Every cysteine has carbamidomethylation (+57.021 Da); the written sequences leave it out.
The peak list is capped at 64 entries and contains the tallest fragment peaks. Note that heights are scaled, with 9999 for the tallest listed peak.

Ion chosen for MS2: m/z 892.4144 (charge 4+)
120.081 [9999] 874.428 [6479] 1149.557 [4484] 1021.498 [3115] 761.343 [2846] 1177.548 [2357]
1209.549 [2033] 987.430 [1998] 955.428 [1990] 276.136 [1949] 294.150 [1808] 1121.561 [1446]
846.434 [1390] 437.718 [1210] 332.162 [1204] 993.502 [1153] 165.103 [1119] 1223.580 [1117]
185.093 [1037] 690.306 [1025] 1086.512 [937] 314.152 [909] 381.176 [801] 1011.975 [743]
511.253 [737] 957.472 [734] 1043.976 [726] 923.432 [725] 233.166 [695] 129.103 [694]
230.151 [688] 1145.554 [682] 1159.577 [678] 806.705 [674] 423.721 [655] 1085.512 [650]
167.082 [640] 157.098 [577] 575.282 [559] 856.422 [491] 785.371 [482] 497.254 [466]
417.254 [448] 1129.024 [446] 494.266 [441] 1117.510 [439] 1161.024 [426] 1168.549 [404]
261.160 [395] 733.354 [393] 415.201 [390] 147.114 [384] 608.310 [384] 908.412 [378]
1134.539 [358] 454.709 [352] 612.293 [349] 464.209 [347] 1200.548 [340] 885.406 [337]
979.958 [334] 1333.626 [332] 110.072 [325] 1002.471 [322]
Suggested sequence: FRCPEALFQPSFLGM[Oxidation]ESCGIHETTFNSIM[Oxidation]K
Reliability: firm
Explained intensity: 89% | Bonds covered: 19 of 29 | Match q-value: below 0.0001
Ions assigned:
H immonium 110.072
F immonium 120.081
y1-H2O 129.103
y1 147.114
int. PS-CO 157.098
int. PS-H2O 167.082
int. PS 185.093
y2-CH4SO 230.151
int. LF-CO 233.166
int. LF 261.160
int. FQ 276.136
y2 294.150
int. PSF-H2O 314.152
int. PSF 332.162
b6 2+ 381.176
b7 2+ 437.718
b3 464.209
y4 494.266
b8 2+ 511.253
b9 2+ 575.282
y5 608.310
y10 2+ 612.293
b5 690.306
b6 761.343
y21 3+ 806.705
a7 846.434
y7 856.422
b7 874.428
y15 2+ 885.406
y17-CH4SO 2+ 955.428
y8 957.472
y17 2+ 987.430
a8 993.502
y18-CH4SO 2+ 1011.975
b8 1021.498
y18 2+ 1043.976
y19-CH4SO 2+ 1085.512
y9 1086.512
y19 2+ 1117.510
a9 1121.561
y20-CH4SO 2+ 1129.024
b9 1149.557
y10-CH4SO 1159.577
y20 2+ 1161.024
y21-CH4SO 2+ 1177.548
y21-H2O 2+ 1200.548
y21 2+ 1209.549
y10 1223.580

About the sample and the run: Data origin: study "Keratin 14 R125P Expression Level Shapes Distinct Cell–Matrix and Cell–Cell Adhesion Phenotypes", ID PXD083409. In terms of species, the sample is from Homo sapiens. The study asks how the expression level of the dominant keratin 14 R125P mutation, which causes epidermolysis bullosa simplex, reshapes the adhesome and matrisome. Integrin adhesion complexes were isolated from isogenic human keratinocyte lines expressing defined ratios of wild-type and mutant K14 and quantified by label-free spectral-count proteomics. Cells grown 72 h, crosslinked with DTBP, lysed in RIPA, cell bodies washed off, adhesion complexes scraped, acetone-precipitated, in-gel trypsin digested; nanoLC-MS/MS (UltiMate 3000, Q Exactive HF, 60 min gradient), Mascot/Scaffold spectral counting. Sample details: material: integrin adhesion complexes from keratinocytes; time: 72 h culture; extract: DTBP-crosslinked integrin adhesion complex isolation, in-gel trypsin digestion. For digestion, trypsin was used. The instrument was Q Exactive HF.